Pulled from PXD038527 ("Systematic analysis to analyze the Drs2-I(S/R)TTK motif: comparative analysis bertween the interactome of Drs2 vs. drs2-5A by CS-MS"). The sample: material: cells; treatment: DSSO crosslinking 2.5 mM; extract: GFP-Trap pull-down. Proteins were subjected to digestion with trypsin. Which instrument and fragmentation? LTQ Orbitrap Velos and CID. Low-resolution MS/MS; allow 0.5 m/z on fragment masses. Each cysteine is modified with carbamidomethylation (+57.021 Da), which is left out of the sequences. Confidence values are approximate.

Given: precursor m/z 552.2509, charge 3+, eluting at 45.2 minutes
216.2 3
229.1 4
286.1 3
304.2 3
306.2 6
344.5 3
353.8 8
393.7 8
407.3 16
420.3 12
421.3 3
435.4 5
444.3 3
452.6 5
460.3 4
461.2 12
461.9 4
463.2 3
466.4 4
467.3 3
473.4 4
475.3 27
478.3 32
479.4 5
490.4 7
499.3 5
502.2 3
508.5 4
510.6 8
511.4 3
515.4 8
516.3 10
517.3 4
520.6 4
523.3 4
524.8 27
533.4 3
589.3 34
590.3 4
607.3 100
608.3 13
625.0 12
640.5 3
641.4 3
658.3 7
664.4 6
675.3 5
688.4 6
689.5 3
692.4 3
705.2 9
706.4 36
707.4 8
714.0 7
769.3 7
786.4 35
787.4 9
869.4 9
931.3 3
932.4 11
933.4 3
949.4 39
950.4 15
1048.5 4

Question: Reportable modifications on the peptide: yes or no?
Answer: Negative.

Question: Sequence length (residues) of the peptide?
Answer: The peptide is 14 residues long.

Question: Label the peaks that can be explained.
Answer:
- 306.2: y2+
- 407.3: y3+
- 478.3: y4+
- 607.3: y5+
- 304.2: y5++
- 706.4: y6+
- 353.8: y6++
- 869.4: y7+
- 435.4: y7++
- 499.3: y8++
- 714.0: y12++
- 229.1: b2+
- 473.4: b4+
- 658.3: b6+
- 786.4: b7+
- 393.7: b7++
- 949.4: b8+
- 475.3: b8++
- 1048.5: b9+
- 524.8: b9++
- 589.3: b10++
- 625.0: b11++
- 675.3: b12++
- 460.3: y4-H2O+
- 461.2: y4-NH3+
- 688.4: y6-H2O+
- 769.3: b7-NH3+
- 932.4: b8-NH3+
- 479.4: y4+ M+1
- 608.3: y5+ M+1
- 689.5: y6-H2O+ M+1
- 707.4: y6+ M+1
- 787.4: b7+ M+1
- 933.4: b8-NH3+ M+1
- 950.4: b8+ M+1

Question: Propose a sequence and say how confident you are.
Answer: LDDEANQYVEATMR
Probability correct: 99%

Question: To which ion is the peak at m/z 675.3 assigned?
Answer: m/z 675.3 is b12++: the first 12 residues (LDDEANQYVEAT), charge 2+.

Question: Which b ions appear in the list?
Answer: b2, b4, b6, b7, b8, b9, b10, b11 and b12.

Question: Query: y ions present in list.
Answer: y2, y3, y4, y5, y6, y7, y8 and y12.

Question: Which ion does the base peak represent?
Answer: What appears at m/z 607.3 is y5+, namely the last 5 residues (EATMR), charge 1+.